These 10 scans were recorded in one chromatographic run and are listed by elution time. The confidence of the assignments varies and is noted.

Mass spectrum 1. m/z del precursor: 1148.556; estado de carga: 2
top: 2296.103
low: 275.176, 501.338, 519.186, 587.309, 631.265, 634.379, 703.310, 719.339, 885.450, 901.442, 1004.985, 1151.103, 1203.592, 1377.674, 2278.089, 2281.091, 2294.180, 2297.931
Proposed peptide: QGEYGLASIC[Propionamide]NGGGGASAMLIQK
Conf.: 60%
Neutral mass: 2295.097 Da
Assigned peaks: 2296.103 precursor; 719.339 b7; 901.442 b9-H2O; 1377.674 y14; 501.338 y4; 1203.592 y13; 275.176 y2; 631.265 b6-NH3

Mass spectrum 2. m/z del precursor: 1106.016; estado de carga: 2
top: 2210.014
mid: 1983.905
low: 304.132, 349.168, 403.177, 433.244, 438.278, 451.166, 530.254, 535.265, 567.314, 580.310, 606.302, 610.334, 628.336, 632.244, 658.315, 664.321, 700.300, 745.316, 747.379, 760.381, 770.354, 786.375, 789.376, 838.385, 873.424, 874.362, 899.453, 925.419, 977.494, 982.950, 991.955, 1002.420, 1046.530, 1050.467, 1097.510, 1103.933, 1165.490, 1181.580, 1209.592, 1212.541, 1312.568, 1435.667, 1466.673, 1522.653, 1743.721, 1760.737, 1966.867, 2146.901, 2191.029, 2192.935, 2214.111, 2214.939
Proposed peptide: IDC[Propionamide]DNLEQYFIQQGGGPDK
Conf.: 99%
Neutral mass: 2210.017 Da; Residues whose order the peaks leave open: I1-D2, C3-N5, G14-K19
Assigned peaks: 899.453 y9; 786.375 y8; 632.244 b5; 991.955 y17 2+; 658.315 y7; 1209.592 y11; 745.316 b6; 1097.510 precursor-NH3 2+; 1002.420 b8; 874.362 b7; 1312.568 b10; 1046.530 y10; 530.254 y6; 1466.673 y13; 982.950 y17-H2O 2+; 1165.490 b9
Further peaks fit a co-eluting peptide: NLPIENTTDC[Propionamide]LSTMASVC[Propionamide]R (2+, m/z 1105.52): 349.168 y2; 535.265 y4; 567.314 b5; 606.302 y5; 925.419 y8

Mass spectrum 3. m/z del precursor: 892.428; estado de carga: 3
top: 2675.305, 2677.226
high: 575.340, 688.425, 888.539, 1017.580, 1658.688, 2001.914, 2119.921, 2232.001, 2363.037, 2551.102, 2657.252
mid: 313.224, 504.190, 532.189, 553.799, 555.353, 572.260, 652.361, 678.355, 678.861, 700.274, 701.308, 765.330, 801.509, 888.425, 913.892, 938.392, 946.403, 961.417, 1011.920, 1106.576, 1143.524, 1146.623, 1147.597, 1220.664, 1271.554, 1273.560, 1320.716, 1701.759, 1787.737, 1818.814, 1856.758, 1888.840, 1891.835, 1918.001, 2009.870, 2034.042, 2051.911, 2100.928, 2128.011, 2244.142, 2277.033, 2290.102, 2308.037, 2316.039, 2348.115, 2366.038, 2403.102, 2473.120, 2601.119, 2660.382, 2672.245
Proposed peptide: KAIPAGC[Propionamide]GDEEEEEEESILDTVLK
Conf.: 90%
Neutral mass: 2674.262 Da; Residues whose order the peaks leave open: K1-I3, P4-E12, D20-K24
Assigned peaks: 688.425 y6; 888.539 y8; 2119.921 y18-H2O; 575.340 y5; 1658.688 b15; 2363.037 y21; 1017.580 y9; 2100.928 b19; 801.509 y7; 1146.623 y10; 313.224 b3; 1856.758 b17-H2O; 1787.737 b16; 1271.554 b12; 1888.840 y16-H2O; 765.330 b14 2+

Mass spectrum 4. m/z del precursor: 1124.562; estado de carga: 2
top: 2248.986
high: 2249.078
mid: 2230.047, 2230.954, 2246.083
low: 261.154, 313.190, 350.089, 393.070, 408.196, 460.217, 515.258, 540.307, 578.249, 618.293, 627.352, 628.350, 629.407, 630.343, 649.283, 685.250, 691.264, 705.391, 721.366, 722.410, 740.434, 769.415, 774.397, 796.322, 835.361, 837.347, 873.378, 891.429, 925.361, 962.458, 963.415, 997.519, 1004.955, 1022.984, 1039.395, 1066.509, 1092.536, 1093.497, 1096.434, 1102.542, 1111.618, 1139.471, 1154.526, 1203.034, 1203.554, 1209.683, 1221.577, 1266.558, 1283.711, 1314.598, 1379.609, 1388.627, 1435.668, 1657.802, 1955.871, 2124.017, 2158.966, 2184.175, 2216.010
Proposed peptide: NAIQLSIEQLVNEM[Oxidation]ASDDNK
Conf.: 90%
Neutral mass: 2247.109 Da; Residues whose order the peaks leave open: N1-L5, L10-V11, S16-D18, N19-K20
Assigned peaks: 540.307 b5; 1379.609 y12; 722.410 b7-H2O; 740.434 b7; 649.283 y6; 925.361 y8; 578.249 y5; 1039.395 y9; 1209.683 b11; 261.154 y2; 1022.984 y18-H2O 2+; 627.352 b6; 997.519 b9; 796.322 y7

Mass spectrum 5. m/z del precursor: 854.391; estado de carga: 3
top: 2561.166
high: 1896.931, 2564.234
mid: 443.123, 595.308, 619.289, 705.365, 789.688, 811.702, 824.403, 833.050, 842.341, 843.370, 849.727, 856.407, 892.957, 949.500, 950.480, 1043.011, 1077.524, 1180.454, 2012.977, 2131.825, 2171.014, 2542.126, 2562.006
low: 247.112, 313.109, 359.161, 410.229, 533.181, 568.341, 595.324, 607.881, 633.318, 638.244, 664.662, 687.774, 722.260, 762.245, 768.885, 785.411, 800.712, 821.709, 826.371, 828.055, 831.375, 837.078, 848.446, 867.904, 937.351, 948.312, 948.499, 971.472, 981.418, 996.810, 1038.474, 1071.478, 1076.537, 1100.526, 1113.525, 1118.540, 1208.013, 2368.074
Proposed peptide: EDSM[Oxidation]ADNSQHLQIEELMNALEK
Conf.: 90%
Neutral mass: 2560.151 Da; Residues whose order the peaks leave open: E1-D6, N7-S8, Q9-Q12, E14-L16, M17-E21
Assigned peaks: 2561.166 precursor; 1896.931 y16; 595.308 y10 2+; 705.365 y6; 1076.537 y9; 1208.013 b21 2+; 848.446 y14 2+

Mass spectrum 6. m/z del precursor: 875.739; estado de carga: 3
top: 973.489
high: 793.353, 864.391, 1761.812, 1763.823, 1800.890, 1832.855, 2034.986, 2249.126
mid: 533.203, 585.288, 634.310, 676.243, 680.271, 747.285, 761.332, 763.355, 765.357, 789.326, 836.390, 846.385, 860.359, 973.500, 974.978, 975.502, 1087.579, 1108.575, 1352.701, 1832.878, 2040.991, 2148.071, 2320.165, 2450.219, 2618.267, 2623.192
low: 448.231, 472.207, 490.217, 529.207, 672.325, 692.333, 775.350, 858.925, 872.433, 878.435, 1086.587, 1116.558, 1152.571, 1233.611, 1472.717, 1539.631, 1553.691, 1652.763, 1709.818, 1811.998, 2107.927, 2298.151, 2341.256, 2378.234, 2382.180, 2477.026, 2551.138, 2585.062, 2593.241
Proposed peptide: C[Propionamide]GETAFIAPQC[Propionamide]EM[Oxidation]IPIEWVC[Propionamide]R
Conf.: 99%
Neutral mass: 2624.195 Da; Residues whose order the peaks leave open: C1-A5, P9-E12, P15-I16, V19-R21
Assigned peaks: 973.489 y7; 1761.812 y13; 864.391 b8; 793.353 b7; 1832.855 y14; 789.326 int. PQC[Propionamide]EM[Oxidation]I; 676.243 int. PQC[Propionamide]EM[Oxidation]; 634.310 y4; 846.385 b8-H2O; 680.271 b6; 765.357 a7; 763.355 y5; 533.203 b5; 1539.631 b13; 775.350 b7-H2O; 529.207 int. PQC[Propionamide]E; 448.231 y3; 1086.587 y8; 1233.611 y9

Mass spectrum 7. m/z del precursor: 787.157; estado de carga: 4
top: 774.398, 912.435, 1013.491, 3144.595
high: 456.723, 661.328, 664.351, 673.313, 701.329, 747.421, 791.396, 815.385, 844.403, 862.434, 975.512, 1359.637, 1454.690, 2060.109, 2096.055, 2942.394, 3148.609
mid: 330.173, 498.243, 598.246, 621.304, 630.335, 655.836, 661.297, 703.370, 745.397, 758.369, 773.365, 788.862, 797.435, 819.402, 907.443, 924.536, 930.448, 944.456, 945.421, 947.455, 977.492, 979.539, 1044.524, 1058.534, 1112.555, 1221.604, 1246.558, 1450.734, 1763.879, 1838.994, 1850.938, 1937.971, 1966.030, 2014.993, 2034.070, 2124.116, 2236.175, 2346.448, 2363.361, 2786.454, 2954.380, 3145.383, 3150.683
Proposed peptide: ALSDHHIYLEGTLLKPNMVTPGHAC[Propionamide]TQK
Conf.: 90%
Neutral mass: 3144.599 Da; Residues whose order the peaks leave open: A1-H6, Y8-L9, E10-L13, L14-K15, P16-M18, A24-K28
Assigned peaks: 1013.491 y9; 912.435 y8; 774.398 b7; 791.396 y21 3+; 456.723 y8 2+; 1454.690 y13; 975.512 y18-NH3 2+; 815.385 y7; 2096.055 y19; 621.304 y5; 758.369 y6; 2034.070 b18; 745.397 b20 3+; 661.297 b6; 498.243 y9-H2O 2+; 1058.534 b19-NH3 2+; 1450.734 b13; 1112.555 y10

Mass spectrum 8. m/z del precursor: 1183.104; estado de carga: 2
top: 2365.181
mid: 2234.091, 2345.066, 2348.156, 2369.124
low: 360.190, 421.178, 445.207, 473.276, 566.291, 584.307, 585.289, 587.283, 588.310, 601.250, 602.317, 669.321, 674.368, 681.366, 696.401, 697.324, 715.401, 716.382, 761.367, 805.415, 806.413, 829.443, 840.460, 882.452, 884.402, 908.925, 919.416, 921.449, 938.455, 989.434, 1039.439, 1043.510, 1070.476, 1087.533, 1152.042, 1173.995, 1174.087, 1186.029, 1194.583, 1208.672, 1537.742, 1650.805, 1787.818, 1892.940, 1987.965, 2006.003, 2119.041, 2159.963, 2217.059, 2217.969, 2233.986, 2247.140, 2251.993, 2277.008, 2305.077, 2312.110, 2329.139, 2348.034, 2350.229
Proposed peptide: EENVEIHQTLDQTLLELNNL
Conf.: 90%
Neutral mass: 2364.193 Da; Residues whose order the peaks leave open: E1-E5, I6-T13
Assigned peaks: 2234.091 b19; 715.401 y6; 602.317 y5; 360.190 y3; 1650.805 b14; 1892.940 b16; 473.276 y4; 2006.003 b17; 585.289 y5-NH3; 2217.059 b19-NH3; 584.307 y5-H2O; 601.250 b5; 1537.742 b13; 1174.087 precursor-H2O 2+; 938.455 b16-NH3 2+; 882.452 b15 2+

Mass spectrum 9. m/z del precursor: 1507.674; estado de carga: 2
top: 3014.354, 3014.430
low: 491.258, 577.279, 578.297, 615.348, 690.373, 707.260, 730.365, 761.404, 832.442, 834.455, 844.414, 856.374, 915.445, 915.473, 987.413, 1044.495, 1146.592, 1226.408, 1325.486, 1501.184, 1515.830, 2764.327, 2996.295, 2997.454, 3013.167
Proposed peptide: SDFEENGSMDNVC[Propionamide]LFLNLANDPTIER
Conf.: 90%
Neutral mass: 3013.333 Da; Residues whose order the peaks leave open: S1-N11, L14-L18, P22-R26
Assigned peaks: 615.348 y5; 1325.486 b12; 915.445 y8; 730.365 y6; 844.414 y7; 1515.830 y13; 1226.408 b11

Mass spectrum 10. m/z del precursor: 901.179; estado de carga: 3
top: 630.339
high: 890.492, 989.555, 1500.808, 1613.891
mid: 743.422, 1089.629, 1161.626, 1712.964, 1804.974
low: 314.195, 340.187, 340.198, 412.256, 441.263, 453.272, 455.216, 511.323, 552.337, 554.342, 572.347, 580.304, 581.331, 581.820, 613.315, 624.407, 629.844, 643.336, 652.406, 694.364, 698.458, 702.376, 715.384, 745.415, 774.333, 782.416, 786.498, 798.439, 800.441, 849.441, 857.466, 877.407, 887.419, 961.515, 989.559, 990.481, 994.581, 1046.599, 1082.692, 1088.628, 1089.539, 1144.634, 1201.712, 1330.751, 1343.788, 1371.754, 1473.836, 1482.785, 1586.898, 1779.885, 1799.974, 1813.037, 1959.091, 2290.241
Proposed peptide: AQLVVIAHDVDPIELVVFLPALC[Propionamide]R
Conf.: 99%
Neutral mass: 2700.515 Da; Residues whose order the peaks leave open: A1-V4, A7-V10, P20-R24
Assigned peaks: 630.339 y5; 1500.808 b14; 890.492 y7; 1613.891 b15; 1161.626 b11; 743.422 y6; 1712.964 b16; 629.844 b12 2+; 1046.599 b10; 340.187 int. PIE; 1371.754 b13; 1088.628 y9; 1201.712 y10; 453.272 int. PIEL; 455.216 int. DPIE; 624.407 b6; 511.323 b5; 1482.785 b14-H2O; 613.315 y5-NH3; 1959.091 b18; 412.256 b4; 1330.751 y11; 989.559 y8; 798.439 b15-H2O 2+; 552.337 int. PIELV

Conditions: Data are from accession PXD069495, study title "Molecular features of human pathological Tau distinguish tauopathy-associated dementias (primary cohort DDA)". In terms of species, the sample is from Homo sapiens. Peptides were produced with trypsin as the protease. The measurements were made on timsTOF Pro.